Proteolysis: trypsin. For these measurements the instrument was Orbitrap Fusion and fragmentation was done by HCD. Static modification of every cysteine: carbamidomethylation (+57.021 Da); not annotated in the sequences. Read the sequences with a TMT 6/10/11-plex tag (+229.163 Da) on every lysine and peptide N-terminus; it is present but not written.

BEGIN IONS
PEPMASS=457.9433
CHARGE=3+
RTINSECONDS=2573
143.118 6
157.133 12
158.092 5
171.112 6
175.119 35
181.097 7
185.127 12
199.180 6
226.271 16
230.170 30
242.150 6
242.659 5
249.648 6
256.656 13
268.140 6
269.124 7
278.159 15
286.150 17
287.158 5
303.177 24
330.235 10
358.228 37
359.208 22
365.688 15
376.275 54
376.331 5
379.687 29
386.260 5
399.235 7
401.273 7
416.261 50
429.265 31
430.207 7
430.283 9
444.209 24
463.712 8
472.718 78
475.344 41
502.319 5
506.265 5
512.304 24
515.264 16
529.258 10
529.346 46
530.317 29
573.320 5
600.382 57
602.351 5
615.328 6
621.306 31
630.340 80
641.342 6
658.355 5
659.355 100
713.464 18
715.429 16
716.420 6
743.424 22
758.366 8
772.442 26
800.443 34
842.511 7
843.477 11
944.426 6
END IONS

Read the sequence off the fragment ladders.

The precursor at m/z 457.9433, charge 3+, has a neutral mass of 1370.808 Da.

y series (read from the C-terminus; start 19.018, water plus a proton):
y1 175.119: +156.101 = R
y2 303.177: +128.058 = Q
y3 416.261: +113.084 = L/I
y4 529.346: +113.085 = L/I
y5 600.382: +71.036 = A
y6 713.464: +113.082 = L/I
y7 842.511: +129.047 = E
Final y -> MH+: 529.30 = a gap that could be H + Y, or N + W, after taking off the terminal +229.16

From a start of one proton (1.007), the b ions read from the N-terminal end:
b1 358.228: +357.221 = Q with the terminal +229.16
b2 429.265: +71.037 = A
b3 530.317: +101.052 = T
b4 659.355: +129.038 = E
b5 772.442: +113.087 = L/I
b6 843.477: +71.035 = A

QATELALLQR matches; calculated mass 1370.808 Da. Telling L from I takes more than these masses.

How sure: 99%
Ion assignments:
b(4) 659.355
y(5) 600.382
y(3) 416.261
y(4) 529.346
b(1) 358.228
y(1) 175.119
b(2) 429.265
intact tag 230.170
b(3) 530.317
b(5) 772.442
y(2) 303.177
b(3)-H2O 512.304
y(6) 713.464
y(2)-NH3 286.150
internal LA 185.127
internal LA-CO 157.133
b(6) 843.477
a(1) 330.235
y(3)-NH3 399.235
a(2) 401.273
y(7) 842.511
b(4)-H2O 641.342
internal LQ 242.150
a(3) 502.319
y(1)-NH3 158.092